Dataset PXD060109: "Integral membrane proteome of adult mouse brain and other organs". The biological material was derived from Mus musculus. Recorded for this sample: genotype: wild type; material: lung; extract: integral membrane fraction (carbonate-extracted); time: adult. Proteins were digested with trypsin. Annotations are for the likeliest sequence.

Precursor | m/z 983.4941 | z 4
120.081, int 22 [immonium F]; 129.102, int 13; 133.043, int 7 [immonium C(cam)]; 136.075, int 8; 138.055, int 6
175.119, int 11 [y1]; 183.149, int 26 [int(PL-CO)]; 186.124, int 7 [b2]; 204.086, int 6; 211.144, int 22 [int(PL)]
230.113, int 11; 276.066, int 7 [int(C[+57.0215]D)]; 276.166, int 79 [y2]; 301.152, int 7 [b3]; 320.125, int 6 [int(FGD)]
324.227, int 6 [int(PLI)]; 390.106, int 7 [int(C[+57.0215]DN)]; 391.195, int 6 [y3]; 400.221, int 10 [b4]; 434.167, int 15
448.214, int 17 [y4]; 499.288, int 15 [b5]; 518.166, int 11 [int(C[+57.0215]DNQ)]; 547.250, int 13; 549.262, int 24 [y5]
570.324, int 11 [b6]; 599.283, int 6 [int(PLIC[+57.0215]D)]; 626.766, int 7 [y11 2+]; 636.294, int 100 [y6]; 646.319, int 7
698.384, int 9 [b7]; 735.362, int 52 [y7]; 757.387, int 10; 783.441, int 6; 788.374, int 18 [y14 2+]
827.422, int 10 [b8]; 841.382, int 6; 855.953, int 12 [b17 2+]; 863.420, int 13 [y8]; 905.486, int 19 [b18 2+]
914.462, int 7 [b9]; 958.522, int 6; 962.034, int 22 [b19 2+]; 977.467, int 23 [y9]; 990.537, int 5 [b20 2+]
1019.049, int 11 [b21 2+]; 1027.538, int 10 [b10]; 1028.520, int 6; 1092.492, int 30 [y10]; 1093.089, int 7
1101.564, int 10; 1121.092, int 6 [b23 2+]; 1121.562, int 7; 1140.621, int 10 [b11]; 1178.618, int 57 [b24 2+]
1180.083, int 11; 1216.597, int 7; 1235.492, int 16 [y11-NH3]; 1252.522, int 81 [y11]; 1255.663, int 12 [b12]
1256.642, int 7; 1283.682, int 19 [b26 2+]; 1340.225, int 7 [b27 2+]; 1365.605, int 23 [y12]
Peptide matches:
1) GKDVVAQESLLDGGNKVVIGGFGDPLIC[+57.0215]DNQVSTGDTR | 99%
Modified residues: carbamidomethylation on C28
Formula: C166H272N48O60S
Monoisotopic mass: 3929.9429 Da
Error: +1.1 ppm
Cleavages seen: 30 of 37
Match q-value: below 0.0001
Measured neutral mass: 3929.947 Da
Stretches of unproven order: G1-K2, G13-V17, F22-G23, P25-L26